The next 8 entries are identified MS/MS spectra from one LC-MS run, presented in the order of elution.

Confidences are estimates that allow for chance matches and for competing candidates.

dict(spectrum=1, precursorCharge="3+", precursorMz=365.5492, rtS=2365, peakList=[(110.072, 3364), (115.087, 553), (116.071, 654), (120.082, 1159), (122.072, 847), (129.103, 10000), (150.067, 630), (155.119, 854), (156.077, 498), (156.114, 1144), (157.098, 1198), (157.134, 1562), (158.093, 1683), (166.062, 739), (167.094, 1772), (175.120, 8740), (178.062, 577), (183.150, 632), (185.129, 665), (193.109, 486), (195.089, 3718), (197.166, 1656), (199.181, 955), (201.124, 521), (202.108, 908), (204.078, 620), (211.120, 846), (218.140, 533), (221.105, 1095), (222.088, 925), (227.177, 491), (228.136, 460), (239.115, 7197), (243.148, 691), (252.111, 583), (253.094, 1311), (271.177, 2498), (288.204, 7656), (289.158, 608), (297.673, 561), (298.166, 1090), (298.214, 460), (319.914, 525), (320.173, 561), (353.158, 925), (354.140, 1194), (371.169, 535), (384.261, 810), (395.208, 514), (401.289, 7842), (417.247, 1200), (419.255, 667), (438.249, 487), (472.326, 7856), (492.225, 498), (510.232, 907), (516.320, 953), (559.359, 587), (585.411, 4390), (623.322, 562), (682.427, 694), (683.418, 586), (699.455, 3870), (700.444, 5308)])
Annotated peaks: {"175.120": "y1 +R", "288.204": "y2 +L", "401.289": "y3 +L", "472.326": "y4 +A", "585.411": "y5 +I", "700.444": "y6 +N[Deamidated]", "419.255": "y7²⁺ +H", "157.098": "b2 +GV", "395.208": "b4 +TH", "510.232": "b5 +N[Deamidated]", "623.322": "b6 +I", "158.093": "y1-NH3", "271.177": "y2-NH3", "384.261": "y3-NH3", "683.418": "y6-NH3", "492.225": "b5-H2O", "129.103": "a2", "157.134": "IA-CO internal", "185.129": "IA internal", "199.181": "LL-CO internal", "201.124": "VT internal", "211.120": "TH-CO internal", "221.105": "TH-H2O internal", "227.177": "LL internal", "239.115": "TH internal", "253.094": "HN[Deamidated] internal", "298.214": "IAL internal", "110.072": "immonium H"}
Best candidate: GVTHN[Deamidated]IALLR, 99%
Modifications: deamidation on N5 | Calculated monoisotopic mass: 1093.6244 Da | Explained intensity: 70%

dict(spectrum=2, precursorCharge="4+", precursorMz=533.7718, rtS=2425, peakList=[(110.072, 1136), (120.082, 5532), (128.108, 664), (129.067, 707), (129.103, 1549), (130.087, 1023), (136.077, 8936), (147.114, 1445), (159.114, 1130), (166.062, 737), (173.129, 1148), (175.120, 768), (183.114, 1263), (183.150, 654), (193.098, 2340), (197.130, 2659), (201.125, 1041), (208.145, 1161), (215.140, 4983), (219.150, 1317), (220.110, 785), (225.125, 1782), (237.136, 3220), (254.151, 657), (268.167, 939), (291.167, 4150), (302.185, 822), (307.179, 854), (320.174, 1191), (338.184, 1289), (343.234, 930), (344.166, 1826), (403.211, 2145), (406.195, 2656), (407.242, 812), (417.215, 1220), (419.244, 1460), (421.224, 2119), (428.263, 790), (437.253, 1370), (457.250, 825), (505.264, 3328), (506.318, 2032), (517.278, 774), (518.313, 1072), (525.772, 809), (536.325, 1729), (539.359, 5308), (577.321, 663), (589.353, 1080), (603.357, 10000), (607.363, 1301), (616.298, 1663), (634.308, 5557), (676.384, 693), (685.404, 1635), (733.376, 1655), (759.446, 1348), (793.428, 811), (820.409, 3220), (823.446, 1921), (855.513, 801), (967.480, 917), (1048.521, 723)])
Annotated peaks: {"147.114": "y1 +K", "291.167": "y3 +GS", "406.195": "y4 +D", "505.264": "y5 +V", "634.308": "y6 +E", "733.376": "y7 +V", "820.409": "y8 +S", "967.480": "y9 +F", "237.136": "b2 +VH", "338.184": "b3 +T", "437.253": "b4 +V", "536.325": "b5 +V", "607.363": "b6 +A", "129.103": "y1-H2O", "130.087": "y1-NH3", "616.298": "y6-H2O", "320.174": "b3-H2O", "419.244": "b4-H2O", "518.313": "b5-H2O", "589.353": "b6-H2O", "676.384": "b7-H2O", "1048.521": "b11-H2O", "110.072": "immonium H", "120.082": "immonium F"}
Best candidate: VHTVVASNNGSVFSVEVDGSK, 99%
Modifications: none | Calculated monoisotopic mass: 2131.0546 Da | Explained intensity: 40%

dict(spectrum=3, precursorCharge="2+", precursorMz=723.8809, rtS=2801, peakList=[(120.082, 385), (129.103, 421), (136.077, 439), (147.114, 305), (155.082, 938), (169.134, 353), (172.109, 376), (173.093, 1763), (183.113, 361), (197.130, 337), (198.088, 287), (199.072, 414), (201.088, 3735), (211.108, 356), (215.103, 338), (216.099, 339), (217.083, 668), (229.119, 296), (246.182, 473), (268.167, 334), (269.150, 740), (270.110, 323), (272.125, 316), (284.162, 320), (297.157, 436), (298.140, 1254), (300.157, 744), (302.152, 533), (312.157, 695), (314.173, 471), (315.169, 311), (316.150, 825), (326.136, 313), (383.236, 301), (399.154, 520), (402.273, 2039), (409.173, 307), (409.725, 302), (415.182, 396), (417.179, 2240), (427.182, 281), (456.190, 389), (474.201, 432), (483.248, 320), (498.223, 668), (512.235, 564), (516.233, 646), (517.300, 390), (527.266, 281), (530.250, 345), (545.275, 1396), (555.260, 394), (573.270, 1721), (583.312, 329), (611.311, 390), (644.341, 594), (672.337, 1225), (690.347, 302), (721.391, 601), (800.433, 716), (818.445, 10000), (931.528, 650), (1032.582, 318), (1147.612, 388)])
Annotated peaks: {"147.114": "y1 +K", "246.182": "y2 +V", "402.273": "y4 +GV", "517.300": "y5 +D", "721.391": "y7 +GF", "818.445": "y8 +P", "409.725": "y8²⁺", "931.528": "y9 +I", "1032.582": "y10 +T", "1147.612": "y11 +N[Deamidated]", "201.088": "b2 +AE", "300.157": "b3 +V", "415.182": "b4 +N[Deamidated]", "516.233": "b5 +T", "129.103": "y1-H2O", "800.433": "y8-H2O", "498.223": "b5-H2O", "611.311": "b6-H2O", "173.093": "a2", "155.082": "PG internal", "199.072": "N[Deamidated]T-H2O internal", "211.108": "EV-H2O internal", "215.103": "VN[Deamidated] internal", "217.083": "N[Deamidated]T internal", "229.119": "EV internal", "268.167": "IPG internal", "272.125": "DGV internal", "298.140": "VN[Deamidated]T-H2O internal", "302.152": "PGF internal", "316.150": "VN[Deamidated]T internal", "417.179": "PGFD internal", "474.201": "PGFDG internal", "573.270": "PGFDGV internal", "120.082": "immonium F"}
Best candidate: AEVN[Deamidated]TIPGFDGVVK, 99%
Modifications: deamidation on N4 | Calculated monoisotopic mass: 1445.7402 Da | Explained intensity: 73%

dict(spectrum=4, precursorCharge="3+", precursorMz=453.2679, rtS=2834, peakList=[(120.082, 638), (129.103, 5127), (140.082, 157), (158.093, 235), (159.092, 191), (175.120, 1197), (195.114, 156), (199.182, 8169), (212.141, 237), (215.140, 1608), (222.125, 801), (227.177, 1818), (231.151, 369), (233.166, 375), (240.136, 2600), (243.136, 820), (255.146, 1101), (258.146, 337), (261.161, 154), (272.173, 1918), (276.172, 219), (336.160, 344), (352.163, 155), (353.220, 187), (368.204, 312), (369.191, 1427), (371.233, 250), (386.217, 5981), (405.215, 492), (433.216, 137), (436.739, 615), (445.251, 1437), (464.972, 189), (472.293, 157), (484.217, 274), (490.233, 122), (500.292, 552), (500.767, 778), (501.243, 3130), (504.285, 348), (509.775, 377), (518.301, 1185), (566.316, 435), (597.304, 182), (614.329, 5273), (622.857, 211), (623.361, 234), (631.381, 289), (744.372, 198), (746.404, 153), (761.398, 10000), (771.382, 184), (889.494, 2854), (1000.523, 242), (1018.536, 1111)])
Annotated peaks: {"175.120": "y1 +R", "272.173": "y2 +P", "386.217": "y3 +N", "501.243": "y4 +D", "614.329": "y5 +I", "761.398": "y6 +F", "889.494": "y7 +K", "445.251": "y7²⁺", "1018.536": "y8 +E", "509.775": "y8²⁺", "566.316": "y9²⁺ +I", "622.857": "y10²⁺ +L", "227.177": "b2 +LL", "158.093": "y1-NH3", "255.146": "y2-NH3", "368.204": "y3-H2O", "369.191": "y3-NH3", "484.217": "y4-NH3", "597.304": "y5-NH3", "744.372": "y6-NH3", "436.739": "y7-NH3²⁺", "1000.523": "y8-H2O", "500.767": "y8-H2O²⁺", "199.182": "a2", "215.140": "IE-CO internal", "233.166": "FI-CO internal", "240.136": "EK-H2O internal", "243.136": "IE internal", "258.146": "EK internal", "261.161": "FI internal", "276.172": "KF internal", "353.220": "IEK-H2O internal", "371.233": "IEK internal", "405.215": "EKF internal", "490.233": "FIDN internal", "504.285": "KFID internal", "518.301": "IEKF internal", "120.082": "immonium F", "623.361": "y10²⁺ isotope"}
Best candidate: LLIEKFIDNPR, 99%
Modifications: none | Calculated monoisotopic mass: 1356.7765 Da | Explained intensity: 86%

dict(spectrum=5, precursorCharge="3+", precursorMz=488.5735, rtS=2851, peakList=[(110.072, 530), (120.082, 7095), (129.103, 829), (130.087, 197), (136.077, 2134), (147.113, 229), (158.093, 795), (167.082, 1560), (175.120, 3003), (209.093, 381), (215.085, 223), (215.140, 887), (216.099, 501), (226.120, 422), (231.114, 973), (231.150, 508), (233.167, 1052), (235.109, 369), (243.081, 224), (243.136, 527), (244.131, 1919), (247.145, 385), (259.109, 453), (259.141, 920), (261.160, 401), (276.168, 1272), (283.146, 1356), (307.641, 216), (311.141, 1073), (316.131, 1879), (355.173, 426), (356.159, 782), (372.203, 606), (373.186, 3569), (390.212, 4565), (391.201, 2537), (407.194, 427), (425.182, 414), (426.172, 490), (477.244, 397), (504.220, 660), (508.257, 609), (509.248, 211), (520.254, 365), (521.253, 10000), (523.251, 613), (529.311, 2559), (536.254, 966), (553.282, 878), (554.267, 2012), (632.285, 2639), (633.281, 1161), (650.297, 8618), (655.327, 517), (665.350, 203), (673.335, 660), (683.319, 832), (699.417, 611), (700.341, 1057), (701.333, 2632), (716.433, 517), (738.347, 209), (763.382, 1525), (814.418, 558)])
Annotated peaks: {"175.120": "y1 +R", "276.168": "y2 +T", "390.212": "y3 +N", "521.253": "y4 +M", "650.297": "y5 +E", "763.382": "y6 +L", "244.131": "b2 +KN[Deamidated]", "391.201": "b3 +F", "554.267": "b4 +Y", "701.333": "b5 +F", "814.418": "b6 +L", "158.093": "y1-NH3", "259.141": "y2-NH3", "372.203": "y3-H2O", "632.285": "y5-H2O", "226.120": "b2-H2O", "373.186": "b3-H2O", "536.254": "b4-H2O", "683.319": "b5-H2O", "673.335": "a5", "215.140": "LE-CO internal", "216.099": "NT internal", "233.167": "FL-CO internal", "243.136": "LE internal", "261.160": "FL internal", "283.146": "FY-CO internal", "311.141": "FY internal", "120.082": "immonium F", "136.077": "immonium Y"}
Best candidate: KN[Deamidated]FYFLEMNTR, 99%
Modifications: deamidation on N2 | Calculated monoisotopic mass: 1462.6915 Da | Explained intensity: 75%

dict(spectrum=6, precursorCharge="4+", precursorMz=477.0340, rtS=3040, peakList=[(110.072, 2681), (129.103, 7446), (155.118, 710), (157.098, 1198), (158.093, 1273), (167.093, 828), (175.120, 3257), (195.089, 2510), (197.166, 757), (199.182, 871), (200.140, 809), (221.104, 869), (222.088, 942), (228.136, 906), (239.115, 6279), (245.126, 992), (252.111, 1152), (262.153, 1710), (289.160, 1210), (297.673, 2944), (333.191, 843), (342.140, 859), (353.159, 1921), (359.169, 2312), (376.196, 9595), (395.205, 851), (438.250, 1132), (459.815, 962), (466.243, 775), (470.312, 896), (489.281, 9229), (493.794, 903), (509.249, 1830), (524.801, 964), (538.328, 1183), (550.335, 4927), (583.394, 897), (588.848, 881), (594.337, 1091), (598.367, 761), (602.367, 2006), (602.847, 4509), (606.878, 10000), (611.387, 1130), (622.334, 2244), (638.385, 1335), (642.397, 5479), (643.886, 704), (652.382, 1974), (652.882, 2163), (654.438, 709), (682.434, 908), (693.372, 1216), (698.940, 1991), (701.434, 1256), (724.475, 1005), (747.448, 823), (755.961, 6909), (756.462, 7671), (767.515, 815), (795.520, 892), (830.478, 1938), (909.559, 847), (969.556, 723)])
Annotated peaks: {"175.120": "y1 +R", "262.153": "y2 +S", "376.196": "y3 +N", "489.281": "y4 +I", "602.367": "y5 +I", "701.434": "y6 +V", "830.478": "y7 +E", "493.794": "y8²⁺ +R", "550.335": "y9²⁺ +L", "606.878": "y10²⁺ +L", "642.397": "y11²⁺ +A", "698.940": "y12²⁺ +I", "755.961": "y13²⁺ +N", "157.098": "b2 +GV", "395.205": "b4 +TH", "509.249": "b5 +N", "622.334": "b6 +I", "693.372": "b7 +A", "538.328": "b10²⁺ +LLR", "602.847": "b11²⁺ +E", "652.382": "b12²⁺ +V", "158.093": "y1-NH3", "245.126": "y2-NH3", "359.169": "y3-NH3", "969.556": "y8-NH3", "598.367": "y10-NH3²⁺", "747.448": "y13-NH3²⁺", "594.337": "b11-NH3²⁺", "756.462": "b14-H2O²⁺", "129.103": "a2", "200.140": "NI-CO internal", "221.104": "TH-H2O internal", "228.136": "NI internal", "239.115": "TH internal", "252.111": "HN internal", "353.159": "THN internal", "466.243": "THNI internal", "110.072": "immonium H", "652.882": "b12²⁺ isotope"}
Best candidate: GVTHNIALLREVIINSR, 99%
Modifications: none | Calculated monoisotopic mass: 1904.0956 Da | Explained intensity: 81%

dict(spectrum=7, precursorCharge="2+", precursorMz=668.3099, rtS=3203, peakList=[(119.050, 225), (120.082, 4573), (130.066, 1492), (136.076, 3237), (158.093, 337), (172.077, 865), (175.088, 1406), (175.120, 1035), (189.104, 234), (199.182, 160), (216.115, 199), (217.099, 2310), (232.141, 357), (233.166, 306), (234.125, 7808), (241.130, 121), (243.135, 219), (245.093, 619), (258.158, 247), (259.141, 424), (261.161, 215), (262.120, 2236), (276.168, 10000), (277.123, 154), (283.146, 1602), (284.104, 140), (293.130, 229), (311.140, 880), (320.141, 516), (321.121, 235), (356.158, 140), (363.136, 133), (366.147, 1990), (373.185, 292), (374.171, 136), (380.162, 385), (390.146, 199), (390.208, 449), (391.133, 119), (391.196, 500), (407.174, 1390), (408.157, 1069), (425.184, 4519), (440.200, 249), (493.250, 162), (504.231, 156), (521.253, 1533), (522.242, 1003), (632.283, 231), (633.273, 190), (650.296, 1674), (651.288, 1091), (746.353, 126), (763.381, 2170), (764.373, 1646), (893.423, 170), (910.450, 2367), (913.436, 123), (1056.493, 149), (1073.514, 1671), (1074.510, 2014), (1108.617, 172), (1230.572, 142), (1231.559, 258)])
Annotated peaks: {"175.120": "y1 +R", "276.168": "y2 +T", "390.208": "y3 +N", "521.253": "y4 +M", "650.296": "y5 +E", "763.381": "y6 +L", "910.450": "y7 +F", "1073.514": "y8 +Y", "262.120": "b2 +NF", "425.184": "b3 +Y", "158.093": "y1-NH3", "258.158": "y2-H2O", "259.141": "y2-NH3", "373.185": "y3-NH3", "504.231": "y4-NH3", "632.283": "y5-H2O", "633.273": "y5-NH3", "746.353": "y6-NH3", "893.423": "y7-NH3", "1056.493": "y8-NH3", "245.093": "b2-NH3", "407.174": "b3-H2O", "408.157": "b3-NH3", "234.125": "a2", "233.166": "FL-CO internal", "243.135": "LE internal", "261.161": "FL internal", "283.146": "FY-CO internal", "311.140": "FY internal", "120.082": "immonium F", "136.076": "immonium Y", "1074.510": "y8 isotope"}
Best candidate: NFYFLEMNTR isolated at M+1, 85%; else NFYFLEMN[Deamidated]TR, 5%
Modifications: none | Calculated monoisotopic mass: 1333.6125 Da | Explained intensity: 76%

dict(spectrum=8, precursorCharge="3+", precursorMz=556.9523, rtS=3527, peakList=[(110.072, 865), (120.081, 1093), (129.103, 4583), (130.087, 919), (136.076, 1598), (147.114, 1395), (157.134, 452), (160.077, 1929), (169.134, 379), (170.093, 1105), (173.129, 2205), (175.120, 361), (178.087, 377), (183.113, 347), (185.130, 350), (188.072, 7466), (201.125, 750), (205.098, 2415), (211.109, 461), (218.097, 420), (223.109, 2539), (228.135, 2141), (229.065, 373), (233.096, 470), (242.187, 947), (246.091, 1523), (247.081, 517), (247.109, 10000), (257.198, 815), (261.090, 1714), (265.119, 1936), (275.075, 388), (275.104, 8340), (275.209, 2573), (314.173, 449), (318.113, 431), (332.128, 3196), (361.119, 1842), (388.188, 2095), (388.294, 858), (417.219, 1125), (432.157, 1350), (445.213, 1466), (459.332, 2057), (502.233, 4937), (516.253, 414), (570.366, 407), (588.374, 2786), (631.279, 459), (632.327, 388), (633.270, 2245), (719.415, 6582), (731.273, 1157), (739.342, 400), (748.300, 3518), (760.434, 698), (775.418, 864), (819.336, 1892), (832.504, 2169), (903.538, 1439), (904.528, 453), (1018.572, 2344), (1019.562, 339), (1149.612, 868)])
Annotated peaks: {"147.114": "y1 +K", "275.209": "y2 +K", "388.294": "y3 +I", "459.332": "y4 +A", "588.374": "y5 +E", "719.415": "y6 +M", "832.504": "y7 +I", "903.538": "y8 +A", "1018.572": "y9 +D", "1149.612": "y10 +M", "632.327": "y11²⁺ +N", "129.103": "y1-H2O", "130.087": "y1-NH3", "257.198": "y2-H2O", "570.366": "y5-H2O", "275.104": "b2-H2O", "388.188": "b3-H2O", "502.233": "b4-H2O", "633.270": "b5-H2O", "748.300": "b6-H2O", "819.336": "b7-H2O", "265.119": "a2", "157.134": "AI-CO internal", "185.130": "AI internal", "218.097": "NM-CO internal", "228.135": "LN internal", "233.096": "ME-CO internal", "242.187": "IK internal", "246.091": "NM internal", "261.090": "ME internal", "314.173": "EAI internal", "318.113": "MDA internal", "332.128": "MEA internal", "361.119": "NMD internal", "432.157": "NMDA internal", "445.213": "AIME internal", "136.076": "immonium Y"}
Best candidate: [Acetyl]-SYLNMDAIMEAIKK, 99%
Modifications: acetylation on the N-terminus | Calculated monoisotopic mass: 1667.8263 Da | Explained intensity: 65%

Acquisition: The sample was prepared from Homo sapiens. Peptides were produced with trypsin as the protease. The peptide ions were fragmented by HCD.